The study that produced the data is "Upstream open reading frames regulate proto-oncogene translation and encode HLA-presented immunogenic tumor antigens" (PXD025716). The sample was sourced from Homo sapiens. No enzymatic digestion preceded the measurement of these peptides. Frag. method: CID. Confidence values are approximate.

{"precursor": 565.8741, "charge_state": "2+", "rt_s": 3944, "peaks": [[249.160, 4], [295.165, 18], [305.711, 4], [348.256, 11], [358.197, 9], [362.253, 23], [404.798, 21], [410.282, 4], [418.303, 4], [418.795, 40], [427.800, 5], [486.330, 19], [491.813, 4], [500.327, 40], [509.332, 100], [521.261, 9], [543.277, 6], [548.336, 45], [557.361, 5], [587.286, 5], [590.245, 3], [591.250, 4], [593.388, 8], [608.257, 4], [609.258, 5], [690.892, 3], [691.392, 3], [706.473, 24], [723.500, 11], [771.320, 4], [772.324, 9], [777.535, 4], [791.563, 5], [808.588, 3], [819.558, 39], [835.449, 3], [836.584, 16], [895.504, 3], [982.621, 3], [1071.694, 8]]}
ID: RRLLALIYL [very strong, 99%]
Modified residues: none
Chemical formula: C54H95N15O11
Mass error: +0.1 ppm
Intensity explained: 45%
Bond coverage: 4 of 8
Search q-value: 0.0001
Protein's organism: Homo sapiens
Order taken from the database: R1-A5
Peak annotations: {"295.165": "y2+", "305.711": "b5++", "362.253": "b6++", "410.282": "b7-NH3++", "418.795": "b7++", "491.813": "b8-NH3++", "500.327": "b8++", "557.361": "parent-NH3++", "593.388": "b5-NH3+", "706.473": "b6-NH3+", "723.500": "b6+", "808.588": "a7+", "819.558": "b7-NH3+", "836.584": "b7+", "982.621": "b8-NH3+"}